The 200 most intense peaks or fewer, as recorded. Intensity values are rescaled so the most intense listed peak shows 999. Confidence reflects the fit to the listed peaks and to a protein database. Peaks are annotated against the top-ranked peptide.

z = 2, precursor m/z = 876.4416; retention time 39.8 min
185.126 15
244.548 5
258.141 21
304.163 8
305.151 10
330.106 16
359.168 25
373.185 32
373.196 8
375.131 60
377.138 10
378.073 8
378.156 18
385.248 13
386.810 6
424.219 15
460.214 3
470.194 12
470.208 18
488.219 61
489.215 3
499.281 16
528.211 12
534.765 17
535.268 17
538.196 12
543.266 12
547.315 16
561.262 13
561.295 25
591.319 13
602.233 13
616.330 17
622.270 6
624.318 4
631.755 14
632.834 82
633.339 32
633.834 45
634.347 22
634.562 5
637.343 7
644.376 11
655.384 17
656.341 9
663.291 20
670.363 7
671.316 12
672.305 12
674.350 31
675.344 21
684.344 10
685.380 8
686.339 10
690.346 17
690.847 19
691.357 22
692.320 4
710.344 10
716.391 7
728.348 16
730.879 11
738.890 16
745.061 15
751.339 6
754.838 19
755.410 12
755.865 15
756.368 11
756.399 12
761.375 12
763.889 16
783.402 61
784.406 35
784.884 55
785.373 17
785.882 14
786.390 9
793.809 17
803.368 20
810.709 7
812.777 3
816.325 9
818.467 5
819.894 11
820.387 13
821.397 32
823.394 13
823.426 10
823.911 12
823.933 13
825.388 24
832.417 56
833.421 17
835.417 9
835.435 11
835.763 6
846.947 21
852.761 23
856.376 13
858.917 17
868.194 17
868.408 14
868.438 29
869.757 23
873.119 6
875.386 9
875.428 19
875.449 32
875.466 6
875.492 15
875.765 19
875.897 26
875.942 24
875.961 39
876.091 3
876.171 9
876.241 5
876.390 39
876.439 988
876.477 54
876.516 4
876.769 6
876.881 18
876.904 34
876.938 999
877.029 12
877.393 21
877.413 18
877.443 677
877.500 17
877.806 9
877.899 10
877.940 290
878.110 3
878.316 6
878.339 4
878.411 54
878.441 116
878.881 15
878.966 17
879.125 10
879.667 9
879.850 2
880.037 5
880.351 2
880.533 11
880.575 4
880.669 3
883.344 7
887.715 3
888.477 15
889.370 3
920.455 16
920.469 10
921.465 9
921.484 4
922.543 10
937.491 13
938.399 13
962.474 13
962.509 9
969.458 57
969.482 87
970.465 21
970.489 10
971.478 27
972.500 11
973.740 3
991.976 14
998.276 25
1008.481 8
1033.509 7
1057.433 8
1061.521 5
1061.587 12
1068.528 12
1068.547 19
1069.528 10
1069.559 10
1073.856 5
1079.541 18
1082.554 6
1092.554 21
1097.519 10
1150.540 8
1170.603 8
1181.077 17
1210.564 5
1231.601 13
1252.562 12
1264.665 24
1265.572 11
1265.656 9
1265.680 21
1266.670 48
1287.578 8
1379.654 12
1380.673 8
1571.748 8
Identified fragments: 185.13 b2, 304.16 y2, 373.19 b4, 375.13 internal AGMD, 470.21 b5-H2O, 488.22 b5, 534.77 y9 2+, 535.27 y9 2+ isotope, 561.26 y4, 591.32 internal PVVHSA, 624.32 y11-NH3 2+, 632.83 y11 2+, 633.34 y11 2+ isotope, 656.34 y5-H2O, 674.35 y5, 684.34 b7, 690.35 y12 2+, 690.85 y12 2+ isotope, 728.35 y6-NH3, 755.41 a8, 755.87 y13 2+, 756.37 y13 2+ isotope, 783.40 b8, 784.41 b8 isotope, 819.89 y15 2+, 832.42 y7, 833.42 y7 isotope, 876.44 prec 2+, 920.46 b9, 921.47 b9 isotope, 969.48 y8, 970.49 y8 isotope, 1068.55 y9, 1069.56 y9 isotope, 1264.67 y11
Call: IAGMDPVVHSALQEER - very strong
Modified residues: none
Chemical formula: C74H122N22O25S
Monoisotopic mass: 1750.8672 Da
Explained intensity: 30%
Bonds covered: 11 of 15
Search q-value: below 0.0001
Source protein: 4'-phosphopantetheine phosphatase (PANK4, Q9NVE7)
Measured neutral mass: 1750.869 Da
Residues whose order the peaks leave open: P6-V7, S10-A11, Q13-E14, E15-R16

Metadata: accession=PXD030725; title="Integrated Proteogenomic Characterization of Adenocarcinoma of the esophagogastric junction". Species of origin: Homo sapiens. Recorded for this sample: material: esophagogastric junction tissue. The peptides result from digestion with trypsin. The instrument in this experiment was autoflex.